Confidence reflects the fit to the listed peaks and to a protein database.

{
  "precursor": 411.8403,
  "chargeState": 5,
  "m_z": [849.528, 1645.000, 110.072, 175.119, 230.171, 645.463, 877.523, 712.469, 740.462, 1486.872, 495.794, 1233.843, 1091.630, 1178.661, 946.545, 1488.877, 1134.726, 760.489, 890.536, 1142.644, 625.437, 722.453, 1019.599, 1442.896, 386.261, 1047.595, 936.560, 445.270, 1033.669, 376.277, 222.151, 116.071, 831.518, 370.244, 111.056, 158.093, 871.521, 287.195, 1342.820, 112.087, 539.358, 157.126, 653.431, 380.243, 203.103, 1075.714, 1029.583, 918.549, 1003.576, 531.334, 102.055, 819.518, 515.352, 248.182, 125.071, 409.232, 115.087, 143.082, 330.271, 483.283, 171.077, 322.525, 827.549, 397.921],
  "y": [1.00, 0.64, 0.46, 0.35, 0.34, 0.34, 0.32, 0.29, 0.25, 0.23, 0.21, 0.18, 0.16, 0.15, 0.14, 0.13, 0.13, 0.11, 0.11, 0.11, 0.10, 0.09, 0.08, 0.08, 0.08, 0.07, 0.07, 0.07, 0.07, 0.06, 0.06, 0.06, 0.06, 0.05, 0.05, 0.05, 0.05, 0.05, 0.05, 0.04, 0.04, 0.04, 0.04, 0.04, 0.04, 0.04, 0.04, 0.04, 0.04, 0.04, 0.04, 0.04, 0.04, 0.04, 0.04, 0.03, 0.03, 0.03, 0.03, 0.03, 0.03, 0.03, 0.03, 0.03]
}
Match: [TMT6plex]-GRPISHSTTEDLK[TMT6plex]R
Certainty: firm
PTMs: a TMT 6/10/11-plex tag on the N-terminus and a TMT 6/10/11-plex tag on K13
Error: +0.6 ppm
Intensity explained: 62%
From protein: ESF1 homolog (ESF1, Q9H501)
Location: 57-70
Protein's organism: Homo sapiens
Residues the ladder does not order: P3-I4, L12-K13
Identified fragments:
- 175.119: y1
- 645.463: y3
- 760.489: y4
- 445.270: y5 2+
- 495.794: y6 2+
- 1091.630: y7
- 1178.661: y8
- 287.195: b1
- 222.151: b2 2+
- 653.431: b4
- 740.462: b5
- 877.523: b6
- 158.093: y1-NH3
- 515.352: y2-NH3
- 871.521: y5-H2O
- 722.453: b5-H2O
- 946.545: b7-H2O
- 1047.595: b8-H2O
- 625.437: a4
- 712.469: a5
- 849.528: a6
- 102.055: immonium E
- 110.072: immonium H
- 112.087: immonium R-NH3
- 230.171: cleaved tag

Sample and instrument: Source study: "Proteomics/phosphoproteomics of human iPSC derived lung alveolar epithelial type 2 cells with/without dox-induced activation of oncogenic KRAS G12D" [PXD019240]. The sample was obtained from Homo sapiens. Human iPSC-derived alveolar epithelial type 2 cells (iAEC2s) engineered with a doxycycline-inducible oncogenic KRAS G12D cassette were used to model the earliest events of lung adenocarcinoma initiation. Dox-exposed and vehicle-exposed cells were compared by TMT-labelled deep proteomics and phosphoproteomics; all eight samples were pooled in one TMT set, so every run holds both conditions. The sample: strain: iPSC line with NKX2-1 GFP and SFTPC tdTomato reporters; material: iPSC-derived alveolar epithelial type 2 cells; genotype: doxycycline-inducible KRAS G12D in AAVS1; extract: whole proteome; tmt mix: doxycycline vs vehicle. Digestion protease: trypsin. The instrument used was Q Exactive HF-X. Fragment m/z values are singly charged equivalents where a charge could be assigned, and as recorded otherwise.